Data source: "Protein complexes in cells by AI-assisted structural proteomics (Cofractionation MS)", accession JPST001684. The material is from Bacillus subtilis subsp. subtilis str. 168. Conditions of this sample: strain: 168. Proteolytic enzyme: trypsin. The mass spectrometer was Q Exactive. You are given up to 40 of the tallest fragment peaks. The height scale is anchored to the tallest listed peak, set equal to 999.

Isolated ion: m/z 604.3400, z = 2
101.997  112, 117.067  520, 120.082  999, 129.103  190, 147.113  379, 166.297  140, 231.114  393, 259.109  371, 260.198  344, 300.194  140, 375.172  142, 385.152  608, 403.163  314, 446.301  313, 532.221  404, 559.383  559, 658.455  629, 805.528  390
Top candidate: [Gln->pyro-Glu]-QFGSFVLSVLK (prob. 99%)
Theoretical neutral mass: 1206.6649 Da | Precursor error: +0.5 ppm | Bond coverage: 7 of 10 | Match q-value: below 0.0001 | Protein's organism: Bacillus subtilis | Precursor neutral mass: 1206.665 Da | Stretches of unproven order: Q1-F2, G3-S4, S8-V9
Fragment matches:
120.082  Imm-F
129.103  y1-H2O
147.113  y1
231.114  a2
259.109  b2
260.198  y2
300.194  VLS internal
385.152  b4-H2O
403.163  b4
446.301  y4
532.221  b5-H2O
559.383  y5
658.455  y6
805.528  y7